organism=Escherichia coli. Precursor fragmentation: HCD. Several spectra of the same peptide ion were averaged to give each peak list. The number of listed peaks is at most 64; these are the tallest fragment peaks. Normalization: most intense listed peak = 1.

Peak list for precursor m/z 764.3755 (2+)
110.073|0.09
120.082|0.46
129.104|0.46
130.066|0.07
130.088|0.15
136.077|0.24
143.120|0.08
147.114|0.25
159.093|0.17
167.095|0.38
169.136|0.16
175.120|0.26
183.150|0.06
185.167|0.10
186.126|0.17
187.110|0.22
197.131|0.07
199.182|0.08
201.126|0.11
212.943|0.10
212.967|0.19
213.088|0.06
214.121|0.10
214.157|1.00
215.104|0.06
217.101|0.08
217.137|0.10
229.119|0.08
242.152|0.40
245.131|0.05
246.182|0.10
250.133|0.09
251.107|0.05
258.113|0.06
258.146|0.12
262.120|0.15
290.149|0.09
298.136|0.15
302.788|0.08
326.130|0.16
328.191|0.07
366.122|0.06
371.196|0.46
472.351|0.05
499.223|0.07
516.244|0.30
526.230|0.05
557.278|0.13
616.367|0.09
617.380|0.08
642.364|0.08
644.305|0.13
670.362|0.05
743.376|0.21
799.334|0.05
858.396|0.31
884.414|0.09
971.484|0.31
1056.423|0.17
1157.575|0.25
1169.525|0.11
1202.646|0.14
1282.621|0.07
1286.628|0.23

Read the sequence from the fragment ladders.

Given a precursor m/z of 764.3755 and a charge of 2+, the neutral mass equals 1526.736 Da.

y ions in order from the C-terminus, measured from water plus a proton (19.018):
y1 175.120: +156.102 = R
y2 290.149: +115.029 = D
y4 516.244: +226.095 = possibly E + P
y5 644.305: +128.061 = Q
y6 743.376: +99.071 = V
y7 858.396: +115.020 = D
y8 971.484: +113.088 = L/I
y9 1157.575: +186.091 = W
y10 1286.628: +129.053 = E
Delta (MH+ - last y): 241.12 = a gap, left open

b series, N-terminal end first, starting from the mass of a proton (1.007):
b2 242.152: +241.145 = possibly L/I + Q
b3 371.196: +129.044 = E
b4 557.278: +186.082 = W
b5 670.362: +113.084 = L/I

These steps get as far as <241.145>EWLDVQ<226.095>DR, leaving the gaps open. Any L could be I.

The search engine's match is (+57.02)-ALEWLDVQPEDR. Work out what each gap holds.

241.145 Da is (+57.02)-AL, whose residues add up to 241.143.
226.095 Da is PE, whose residues add up to 226.095.
Total: 1526.737 Da calculated, 1526.736 Da from the precursor.

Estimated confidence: 99%
Matched peaks: 159.093 [immonium W], 175.120 [y1], 187.110 [DV-CO internal], 201.126 [LD-CO internal], 214.157 [a2], 215.104 [DV internal], 229.119 [LD internal], 242.152 [b2], 290.149 [y2], 328.191 [LDV internal], 371.196 [b3], 499.223 [y4-NH3], 516.244 [y4], 557.278 [b4], 642.364 [a5], 644.305 [y5], 670.362 [b5], 743.376 [y6], 858.396 [y7], 971.484 [y8], 1157.575 [y9], 1286.628 [y10]